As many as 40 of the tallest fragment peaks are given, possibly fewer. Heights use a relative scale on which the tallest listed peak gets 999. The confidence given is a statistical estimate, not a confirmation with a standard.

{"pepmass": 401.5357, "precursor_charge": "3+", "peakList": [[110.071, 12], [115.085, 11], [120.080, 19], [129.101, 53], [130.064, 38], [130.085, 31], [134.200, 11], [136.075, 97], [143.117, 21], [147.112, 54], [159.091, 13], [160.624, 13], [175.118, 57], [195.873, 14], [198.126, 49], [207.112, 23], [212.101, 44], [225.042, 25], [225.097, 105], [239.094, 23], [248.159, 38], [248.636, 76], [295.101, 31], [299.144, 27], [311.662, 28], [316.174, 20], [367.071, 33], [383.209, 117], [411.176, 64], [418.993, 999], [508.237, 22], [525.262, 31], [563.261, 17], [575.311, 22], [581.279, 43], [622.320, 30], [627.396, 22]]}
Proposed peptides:
#1 SHWLGPNYTK (0.99)
Chemical formula: C56H79N15O15 | Cleavages seen: 6 of 9 | Species: Homo sapiens
Fragment assignments:
y1: 147.112
y2: 248.159
y4: 525.262
y5: 622.320
y5^2+: 311.662
b2: 225.097
b3: 411.176
b5: 581.279
y1-H2O: 129.101
y1-NH3: 130.085
y4-NH3: 508.237
H immonium: 110.071
Y immonium: 136.075
W immonium: 159.091

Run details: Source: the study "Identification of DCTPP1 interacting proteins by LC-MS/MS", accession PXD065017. organism=Homo sapiens. Anti-HA immunoprecipitation from cell lysates with Dynabeads A, SDS-PAGE, in-gel reduction, alkylation and trypsin digestion, C18 StageTip cleanup; nanoLC-MS/MS on Orbitrap, data-dependent HCD, label-free quantification with MaxQuant. Sample conditions: strain: HTR-8/SVneo; material: cell lysate; treatment: anti-HA immunoprecipitation; extract: anti-HA immunoprecipitate, in-gel tryptic digest. The sample was digested using trypsin. These spectra were measured on Orbitrap Eclipse. These are deconvoluted peaks, so an ion of higher charge, the precursor included, can appear at its 1+ m/z.